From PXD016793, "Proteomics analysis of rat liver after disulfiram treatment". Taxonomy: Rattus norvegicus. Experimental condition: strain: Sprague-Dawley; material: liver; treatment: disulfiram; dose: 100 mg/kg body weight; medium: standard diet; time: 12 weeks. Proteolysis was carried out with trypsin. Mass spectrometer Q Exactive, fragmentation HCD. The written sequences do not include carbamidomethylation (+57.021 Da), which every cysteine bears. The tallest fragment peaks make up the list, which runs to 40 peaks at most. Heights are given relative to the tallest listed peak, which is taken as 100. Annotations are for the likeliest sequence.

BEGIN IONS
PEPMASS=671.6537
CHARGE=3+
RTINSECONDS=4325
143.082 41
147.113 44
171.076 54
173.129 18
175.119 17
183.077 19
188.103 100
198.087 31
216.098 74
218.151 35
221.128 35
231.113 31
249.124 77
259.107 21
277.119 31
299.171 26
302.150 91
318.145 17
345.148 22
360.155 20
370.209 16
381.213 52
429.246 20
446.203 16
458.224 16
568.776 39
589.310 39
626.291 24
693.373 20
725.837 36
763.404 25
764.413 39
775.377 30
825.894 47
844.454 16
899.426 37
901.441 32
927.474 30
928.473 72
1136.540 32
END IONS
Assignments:
* 147.113 = y1
* 218.151 = y2
* 381.213 = y3
* 589.310 = y5
* 1136.540 = y9
* 568.776 = y9++
* 626.291 = y10++
* 725.837 = y12++
* 775.377 = y13++
* 825.894 = y14++
* 899.426 = y15++
* 216.098 = b2
* 198.087 = b2-H2O
* 446.203 = b4-H2O
* 188.103 = a2
* 221.128 = int. TF-CO
* 231.113 = int. TF-H2O
* 249.124 = int. TF
* 299.171 = int. VAQ
Top candidate: NTFTVAQN[Deamidated]ERFDAHYAK
Assignment confidence: almost certain, 99%
Modifications: deamidation on N8 | Elemental formula: C89H129N25O29 | Explained intensity: 56% | Backbone bonds with an ion: 10 of 16 | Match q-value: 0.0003 | Neutral mass: 2011.939 Da